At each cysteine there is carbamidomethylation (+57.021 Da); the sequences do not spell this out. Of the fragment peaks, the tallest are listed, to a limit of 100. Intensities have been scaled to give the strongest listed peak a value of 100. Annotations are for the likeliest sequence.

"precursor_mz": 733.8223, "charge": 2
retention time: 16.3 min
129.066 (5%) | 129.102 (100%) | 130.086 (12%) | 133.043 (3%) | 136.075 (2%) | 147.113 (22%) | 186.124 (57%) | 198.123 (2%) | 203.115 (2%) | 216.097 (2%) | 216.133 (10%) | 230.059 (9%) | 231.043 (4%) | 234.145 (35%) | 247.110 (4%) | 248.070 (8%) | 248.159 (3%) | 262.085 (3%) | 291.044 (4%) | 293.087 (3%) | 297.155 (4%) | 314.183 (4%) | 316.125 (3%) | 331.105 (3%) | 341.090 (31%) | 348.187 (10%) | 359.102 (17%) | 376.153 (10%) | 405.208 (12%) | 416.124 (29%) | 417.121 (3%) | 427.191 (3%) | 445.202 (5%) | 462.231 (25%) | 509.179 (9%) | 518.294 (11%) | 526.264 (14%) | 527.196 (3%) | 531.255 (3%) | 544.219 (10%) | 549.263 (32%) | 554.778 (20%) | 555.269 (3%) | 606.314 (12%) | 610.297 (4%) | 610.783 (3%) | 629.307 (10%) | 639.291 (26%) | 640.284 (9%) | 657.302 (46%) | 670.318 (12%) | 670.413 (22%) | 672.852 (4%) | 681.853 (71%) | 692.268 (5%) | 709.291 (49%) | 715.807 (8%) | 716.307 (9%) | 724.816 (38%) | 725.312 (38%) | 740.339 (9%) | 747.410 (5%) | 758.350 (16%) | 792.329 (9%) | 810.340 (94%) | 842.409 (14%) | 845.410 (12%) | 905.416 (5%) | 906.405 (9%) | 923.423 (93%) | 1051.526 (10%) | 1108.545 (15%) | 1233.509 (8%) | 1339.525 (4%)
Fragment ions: 147.113 [y1 +K] | 234.145 [y2 +S] | 348.187 [y3 +N] | 405.208 [y4 +G] | 462.231 [y5 +G] | 549.263 [y6 +S] | 709.291 [y7 +C] | 810.340 [y8 +T] | 923.423 [y9 +L] | 1051.526 [y10 +K] | 526.264 [y10++] | 1108.545 [y11 +G] | 554.778 [y11++] | 610.297 [y12++ +Q(-nh3)] | 248.070 [b2 +CS] | 359.102 [b3 +Q(-nh3)] | 416.124 [b4 +G] | 544.219 [b5 +K] | 657.302 [b6 +L] | 758.350 [b7 +T] | 1233.509 [b12] | 129.102 [y1-H2O] | 130.086 [y1-NH3] | 216.133 [y2-H2O] | 445.202 [y5-NH3] | 531.255 [y6-H2O] | 692.268 [y7-NH3] | 792.329 [y8-H2O] | 905.416 [y9-H2O] | 906.405 [y9-NH3] | 230.059 [b2-H2O] | 341.090 [b3-H2O] | 527.196 [b5-NH3] | 639.291 [b6-H2O] | 740.339 [b7-H2O] | 133.043 [a1] | 331.105 [a3] | 629.307 [a6] | 724.816 [parent-H2O++] | 725.312 [parent-NH3++] | 186.124 [internal GK] | 262.085 [internal TC] | 297.155 [internal Q(-nh3)GK] | 316.125 [internal SGGN]
Best candidate: CSQ(-nh3)GKLTCSGGNSK
Confidence: 0.75
Close rivals: none close
Neutral mass: 1465.630 Da

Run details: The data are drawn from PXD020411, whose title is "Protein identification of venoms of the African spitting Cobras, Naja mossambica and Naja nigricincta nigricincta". Organisms in this study: Naja mossambica and Naja nigricincta nigricincta. Venom separated by SDS-PAGE (silver-stained or unstained) and in-gel trypsin digested, or acetonitrile-precipitated supernatant analysed undigested or in-solution digested; nano-LC C18 (15 cm) on Q Exactive / Q Exactive HF, DDA with repeated runs using exclusion lists. Recorded for this sample: material: venom; extract: unstained SDS-PAGE, in-gel trypsin digestion; method: DDA re-run with precursor exclusion list. The proteins underwent trypsin digestion.